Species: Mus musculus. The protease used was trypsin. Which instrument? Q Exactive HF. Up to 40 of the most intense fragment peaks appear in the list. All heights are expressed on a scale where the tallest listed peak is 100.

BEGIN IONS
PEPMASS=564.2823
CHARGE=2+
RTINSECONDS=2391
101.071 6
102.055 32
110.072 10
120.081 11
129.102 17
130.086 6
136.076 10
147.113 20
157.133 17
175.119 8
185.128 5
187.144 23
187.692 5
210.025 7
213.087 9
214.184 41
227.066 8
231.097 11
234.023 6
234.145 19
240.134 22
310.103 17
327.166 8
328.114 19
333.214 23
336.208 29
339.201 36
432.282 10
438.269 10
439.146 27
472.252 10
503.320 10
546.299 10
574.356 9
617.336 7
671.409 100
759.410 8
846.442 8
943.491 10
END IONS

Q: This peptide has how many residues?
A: Length: 11 residues.

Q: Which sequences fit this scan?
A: [Gln->pyro-Glu]-QDTEPAAVVSK - almost certain, 99%

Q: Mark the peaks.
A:
671.409 y7
339.201 internal PAAV
102.055 imm. E
336.208 y7(2+)
439.146 b4-H2O
333.214 y3
240.134 internal PAA
147.113 y1
234.145 y2
328.114 b3
310.103 b3-H2O
129.102 y1-H2O
231.097 internal TE
432.282 y4
438.269 internal PAAVV
503.320 y5
213.087 internal TE-H2O
574.356 y6
227.066 b2
101.071 imm. Q
130.086 y1-NH3

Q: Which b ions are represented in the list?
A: b2 and b3.